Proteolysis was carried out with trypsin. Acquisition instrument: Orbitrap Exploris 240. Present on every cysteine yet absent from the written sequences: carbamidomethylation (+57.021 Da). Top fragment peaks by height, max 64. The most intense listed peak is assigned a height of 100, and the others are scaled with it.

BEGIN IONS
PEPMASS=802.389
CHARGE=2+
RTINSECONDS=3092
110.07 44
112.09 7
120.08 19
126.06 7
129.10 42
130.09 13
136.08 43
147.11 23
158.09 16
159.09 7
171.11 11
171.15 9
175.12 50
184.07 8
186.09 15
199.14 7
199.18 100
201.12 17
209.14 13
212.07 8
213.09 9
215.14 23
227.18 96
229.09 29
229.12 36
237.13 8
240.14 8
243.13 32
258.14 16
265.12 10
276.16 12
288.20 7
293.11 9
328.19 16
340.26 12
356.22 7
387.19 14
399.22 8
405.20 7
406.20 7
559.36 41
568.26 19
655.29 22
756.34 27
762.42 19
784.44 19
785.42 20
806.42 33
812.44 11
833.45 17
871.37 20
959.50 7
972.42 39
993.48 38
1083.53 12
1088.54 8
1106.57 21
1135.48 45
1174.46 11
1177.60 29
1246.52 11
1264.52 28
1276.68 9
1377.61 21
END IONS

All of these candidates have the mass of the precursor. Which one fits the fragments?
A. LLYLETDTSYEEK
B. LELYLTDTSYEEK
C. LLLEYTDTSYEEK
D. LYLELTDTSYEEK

Answer: C

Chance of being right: 99%
Fragment ions: y(1) = 147.11, y(2) = 276.16, y(3) = 405.20, y(4) = 568.26, y(5) = 655.29, y(6) = 756.34, y(7) = 871.37, y(8) = 972.42, y(9) = 1135.48, y(10) = 1264.52, y(11) = 1377.61, b(2) = 227.18, b(3) = 340.26, y(1)-H2O = 129.10, y(1)-NH3 = 130.09, y(2)-H2O = 258.14, y(3)-H2O = 387.19, y(10)-H2O = 1246.52, a(2) = 199.18, int LE-CO = 215.14, int LE = 243.13, int YT = 265.12, int EY = 293.11, int LLE = 356.22, int LEY = 406.20, imm. Y = 136.08
Another precursor seems to contribute: VEVVALCAGSGSSVLR/2 at m/z 802.43, with y(1) = 175.12, b(2) = 229.12, y(2) = 288.20, y(9) = 833.45, y(10) = 993.48, y(11) = 1106.57, y(12) = 1177.60